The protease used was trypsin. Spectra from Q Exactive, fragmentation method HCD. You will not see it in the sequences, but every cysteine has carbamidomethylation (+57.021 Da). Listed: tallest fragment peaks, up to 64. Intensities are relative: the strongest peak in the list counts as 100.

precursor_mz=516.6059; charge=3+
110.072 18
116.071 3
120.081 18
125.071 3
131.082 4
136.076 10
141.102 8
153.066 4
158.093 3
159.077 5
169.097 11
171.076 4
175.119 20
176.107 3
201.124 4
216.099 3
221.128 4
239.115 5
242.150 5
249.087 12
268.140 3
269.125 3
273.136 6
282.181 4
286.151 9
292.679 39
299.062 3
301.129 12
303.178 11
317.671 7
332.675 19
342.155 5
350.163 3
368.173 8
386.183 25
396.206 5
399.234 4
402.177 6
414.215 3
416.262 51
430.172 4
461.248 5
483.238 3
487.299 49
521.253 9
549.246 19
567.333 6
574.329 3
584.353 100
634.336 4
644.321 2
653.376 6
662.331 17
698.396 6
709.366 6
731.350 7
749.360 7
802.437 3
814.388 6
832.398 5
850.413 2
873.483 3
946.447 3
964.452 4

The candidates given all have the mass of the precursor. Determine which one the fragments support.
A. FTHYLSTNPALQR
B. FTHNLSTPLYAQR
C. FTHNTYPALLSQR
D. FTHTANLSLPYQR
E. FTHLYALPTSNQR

Answer: A

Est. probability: 99%
Fragment assignments: [(175.119, "y1"), (303.178, "y2"), (416.262, "y3"), (487.299, "y4"), (584.353, "y5"), (292.679, "y5^2"), (698.396, "y6"), (386.183, "b3"), (549.246, "b4"), (662.331, "b5"), (749.360, "b6"), (850.413, "b7"), (964.452, "b8"), (158.093, "y1-NH3"), (286.151, "y2-NH3"), (399.234, "y3-NH3"), (368.173, "b3-H2O"), (644.321, "b5-H2O"), (731.350, "b6-H2O"), (832.398, "b7-H2O"), (946.447, "b8-H2O"), (221.128, "a2"), (521.253, "a4"), (634.336, "a5"), (141.102, "internal PA-CO"), (169.097, "internal PA"), (201.124, "internal LS"), (216.099, "internal TN"), (239.115, "internal TH"), (242.150, "internal LQ"), (273.136, "internal HY-CO"), (282.181, "internal PAL"), (301.129, "internal HY"), (402.177, "internal THY"), (414.215, "internal HYL"), (110.072, "Imm-H"), (120.081, "Imm-F"), (136.076, "Imm-Y")]